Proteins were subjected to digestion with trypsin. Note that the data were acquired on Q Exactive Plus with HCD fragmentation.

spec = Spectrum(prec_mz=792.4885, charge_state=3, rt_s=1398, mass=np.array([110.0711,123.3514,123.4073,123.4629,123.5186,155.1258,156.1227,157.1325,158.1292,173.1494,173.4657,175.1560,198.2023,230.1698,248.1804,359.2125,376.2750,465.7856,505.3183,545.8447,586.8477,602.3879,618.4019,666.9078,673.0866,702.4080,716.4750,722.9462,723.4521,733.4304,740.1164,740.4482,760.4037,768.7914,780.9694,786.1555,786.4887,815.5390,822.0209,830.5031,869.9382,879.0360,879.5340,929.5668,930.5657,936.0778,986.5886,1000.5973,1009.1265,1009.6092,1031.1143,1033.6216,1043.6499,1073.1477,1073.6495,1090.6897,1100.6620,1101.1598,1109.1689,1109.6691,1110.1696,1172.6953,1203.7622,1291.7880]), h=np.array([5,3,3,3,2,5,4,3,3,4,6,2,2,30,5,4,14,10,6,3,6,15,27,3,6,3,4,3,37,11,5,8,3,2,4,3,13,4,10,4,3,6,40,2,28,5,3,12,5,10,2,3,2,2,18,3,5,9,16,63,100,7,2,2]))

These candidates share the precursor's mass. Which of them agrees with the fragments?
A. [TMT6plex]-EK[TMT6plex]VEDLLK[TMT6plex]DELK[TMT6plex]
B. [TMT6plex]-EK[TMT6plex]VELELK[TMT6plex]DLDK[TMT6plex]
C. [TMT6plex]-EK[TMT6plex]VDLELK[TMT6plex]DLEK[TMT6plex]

The answer is C, [TMT6plex]-EK[TMT6plex]VDLELK[TMT6plex]DLEK[TMT6plex]. In terms of matched b and y ions, the counts are 18 for A, 8 for B and 25 for C.

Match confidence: 99%
Marked peaks:
- 230.17: whole tag
- 359.21: b1
- 376.28: y1
- 465.79: b4^2
- 505.32: y2
- 545.84: y5^2
- 586.85: b6^2
- 602.39: y6^2
- 618.40: y3
- 666.91: y7^2
- 673.09: y11^3
- 716.48: b2
- 723.45: y8^2
- 733.43: y4
- 780.97: y9^2
- 786.49: precursor-18^3
- 815.54: b3
- 822.02: b8^2
- 830.50: y10^2
- 879.53: b9^2
- 930.57: b4
- 936.08: b10^2
- 1000.60: b11^2
- 1009.13: y11^2
- 1043.65: b5
- 1073.65: y5-17
- 1090.69: y5
- 1172.70: b6
- 1203.76: y6